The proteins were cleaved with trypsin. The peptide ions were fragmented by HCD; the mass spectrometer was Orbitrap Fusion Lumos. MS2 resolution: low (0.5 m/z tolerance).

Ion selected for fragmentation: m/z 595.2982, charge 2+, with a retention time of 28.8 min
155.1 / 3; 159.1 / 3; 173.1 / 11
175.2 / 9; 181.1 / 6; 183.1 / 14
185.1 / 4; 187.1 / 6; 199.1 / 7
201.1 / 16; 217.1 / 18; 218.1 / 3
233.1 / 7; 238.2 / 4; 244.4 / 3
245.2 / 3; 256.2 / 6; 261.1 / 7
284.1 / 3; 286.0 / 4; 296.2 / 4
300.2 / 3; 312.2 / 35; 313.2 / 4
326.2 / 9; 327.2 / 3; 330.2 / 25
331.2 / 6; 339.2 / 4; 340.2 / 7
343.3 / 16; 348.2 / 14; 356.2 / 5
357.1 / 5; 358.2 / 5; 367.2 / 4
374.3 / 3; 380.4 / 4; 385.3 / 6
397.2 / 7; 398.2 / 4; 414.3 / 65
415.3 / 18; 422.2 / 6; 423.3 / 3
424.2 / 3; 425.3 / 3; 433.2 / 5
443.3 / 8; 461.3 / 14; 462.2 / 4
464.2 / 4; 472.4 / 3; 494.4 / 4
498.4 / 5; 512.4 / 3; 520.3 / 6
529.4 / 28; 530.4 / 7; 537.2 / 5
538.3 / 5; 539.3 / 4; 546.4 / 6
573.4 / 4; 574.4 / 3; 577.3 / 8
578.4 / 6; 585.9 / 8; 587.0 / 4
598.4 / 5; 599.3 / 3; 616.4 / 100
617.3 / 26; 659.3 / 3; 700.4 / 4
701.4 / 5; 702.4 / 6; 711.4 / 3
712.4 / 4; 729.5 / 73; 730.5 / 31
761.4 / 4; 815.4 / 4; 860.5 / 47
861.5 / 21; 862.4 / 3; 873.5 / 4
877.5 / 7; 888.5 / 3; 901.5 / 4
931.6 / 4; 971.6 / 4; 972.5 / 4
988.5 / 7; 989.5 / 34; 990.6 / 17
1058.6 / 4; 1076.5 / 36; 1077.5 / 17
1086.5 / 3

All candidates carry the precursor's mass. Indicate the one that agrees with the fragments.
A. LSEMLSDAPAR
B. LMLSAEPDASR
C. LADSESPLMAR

Final answer: A, LSEMLSDAPAR.

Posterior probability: 0.99
Annotated peaks: 173.1 -> a2, 175.2 -> y1, 183.1 -> b2-H2O, 201.1 -> b2, 312.2 -> b3-H2O, 326.2 -> y3-NH3, 330.2 -> b3, 343.3 -> y3, 397.2 -> y4-NH3, 414.3 -> y4, 415.3 -> y4 iso1, 433.2 -> a4, 443.3 -> b4-H2O, 461.3 -> b4, 462.2 -> b4 iso1, 529.4 -> y5, 530.4 -> y5 iso1, 546.4 -> a5, 598.4 -> y6-H2O, 616.4 -> y6, 617.3 -> y6 iso1, 712.4 -> y7-NH3, 729.5 -> y7, 730.5 -> y7 iso1, 860.5 -> y8, 861.5 -> y8 iso1, 971.6 -> y9-H2O, 989.5 -> y9, 990.6 -> y9 iso1, 1058.6 -> y10-H2O, 1076.5 -> y10, 1077.5 -> y10 iso1